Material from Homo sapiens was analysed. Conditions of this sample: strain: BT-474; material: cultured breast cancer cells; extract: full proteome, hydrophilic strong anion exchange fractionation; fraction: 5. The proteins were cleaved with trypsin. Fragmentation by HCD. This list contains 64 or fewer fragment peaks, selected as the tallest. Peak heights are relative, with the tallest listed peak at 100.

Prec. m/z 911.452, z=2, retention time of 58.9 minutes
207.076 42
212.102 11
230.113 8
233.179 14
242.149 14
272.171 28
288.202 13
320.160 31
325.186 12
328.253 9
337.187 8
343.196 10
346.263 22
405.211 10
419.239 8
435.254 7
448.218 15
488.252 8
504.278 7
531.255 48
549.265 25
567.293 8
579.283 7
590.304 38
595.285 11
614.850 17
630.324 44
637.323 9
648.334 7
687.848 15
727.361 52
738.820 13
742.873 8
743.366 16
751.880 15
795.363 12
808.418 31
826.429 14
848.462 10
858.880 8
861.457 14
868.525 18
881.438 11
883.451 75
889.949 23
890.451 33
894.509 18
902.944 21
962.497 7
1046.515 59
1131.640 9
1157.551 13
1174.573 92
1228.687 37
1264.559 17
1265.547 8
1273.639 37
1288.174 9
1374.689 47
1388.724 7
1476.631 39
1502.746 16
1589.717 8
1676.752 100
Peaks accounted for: {"y10": 1174.57, "y8": 883.45, "y9": 1046.52, "y6": 727.36, "b4-H2O": 531.26, "y12": 1374.69, "b5-H2O": 630.32, "b1": 207.08, "y5": 590.30, "y11": 1273.64, "b2": 320.16, "y14++": 808.42, "y2": 272.17, "b4": 549.27, "parent-NH3++": 902.94, "y13": 1502.75, "y13-NH3++": 743.37, "b3": 448.22, "y12++": 687.85, "y13++": 751.88, "y7": 826.43, "internal-LQ": 242.15, "y10-NH3": 1157.55, "internal-LQT-H2O": 325.19, "internal-QT-H2O": 212.10, "internal-LQT": 343.20, "y11++": 637.32, "internal-QT": 230.11, "y3": 419.24, "y13-H2O++": 742.87, "b5": 648.33}
Rank 1: (carb)-YLQTVQYGVHGNFPR (0.99)
Modified residues: carbamylation on the N-terminus
Monoisotopic mass: 1820.8958 Da
Explained intensity: 61%
Bonds covered: 12 of 14
Source protein: Helicase-like transcription factor (HLTF, Q14527)
Species: Homo sapiens
Order taken from the database: G11-N12, P14-R15